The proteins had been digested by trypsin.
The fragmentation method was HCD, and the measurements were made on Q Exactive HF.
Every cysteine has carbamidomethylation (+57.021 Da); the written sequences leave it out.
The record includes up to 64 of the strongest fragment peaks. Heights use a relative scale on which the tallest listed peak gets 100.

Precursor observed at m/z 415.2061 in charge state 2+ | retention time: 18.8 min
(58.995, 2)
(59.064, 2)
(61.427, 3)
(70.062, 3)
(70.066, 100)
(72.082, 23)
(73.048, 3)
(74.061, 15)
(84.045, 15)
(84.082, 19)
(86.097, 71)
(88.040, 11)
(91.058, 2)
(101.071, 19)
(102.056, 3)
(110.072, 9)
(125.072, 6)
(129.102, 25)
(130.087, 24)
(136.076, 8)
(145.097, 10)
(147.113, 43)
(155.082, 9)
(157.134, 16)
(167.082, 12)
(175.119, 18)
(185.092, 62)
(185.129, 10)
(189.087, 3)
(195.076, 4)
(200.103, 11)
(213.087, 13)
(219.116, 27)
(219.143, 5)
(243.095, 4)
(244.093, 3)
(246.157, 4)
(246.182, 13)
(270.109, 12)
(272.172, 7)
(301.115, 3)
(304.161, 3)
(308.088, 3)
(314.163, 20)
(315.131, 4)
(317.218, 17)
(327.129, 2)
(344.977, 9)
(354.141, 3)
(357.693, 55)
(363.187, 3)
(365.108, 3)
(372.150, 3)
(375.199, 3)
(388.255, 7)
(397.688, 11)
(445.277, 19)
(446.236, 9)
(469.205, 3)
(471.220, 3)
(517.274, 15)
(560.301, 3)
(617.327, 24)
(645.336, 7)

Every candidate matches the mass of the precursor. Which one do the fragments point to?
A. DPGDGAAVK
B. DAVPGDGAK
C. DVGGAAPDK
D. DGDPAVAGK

Candidate A. Number of matched b and y ions: 10 for A, 2 for B, 3 for C and 3 for D.

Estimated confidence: 99%
Fragment ions:
ion	m/z
y1 +K	147.113
y2 +V	246.182
y3 +A	317.218
y4 +A	388.255
y5 +G	445.277
y6 +D	560.301
y7 +G	617.327
y8(2+) +P	357.693
b2 +DP	213.087
b3 +G	270.109
y1-H2O	129.102
y1-NH3	130.087
b2-H2O	195.076
a1	88.040
a2	185.092
int(PG)	155.082
int(GAA)	200.103
int(DGA)	244.093
int(GDGA)	301.115
int(DGAA)	315.131
int(PGDG)	327.129
int(PGDGAA)	469.205
imm(P)	70.066
imm(V)	72.082
imm(K-NH3)	84.082
Looks chimeric with: LAQAAAER (2+, m/z 415.23): y1 175.119, b2 185.129, y2 304.161, y3 375.199, y4 446.236, y5 517.274, y6 645.336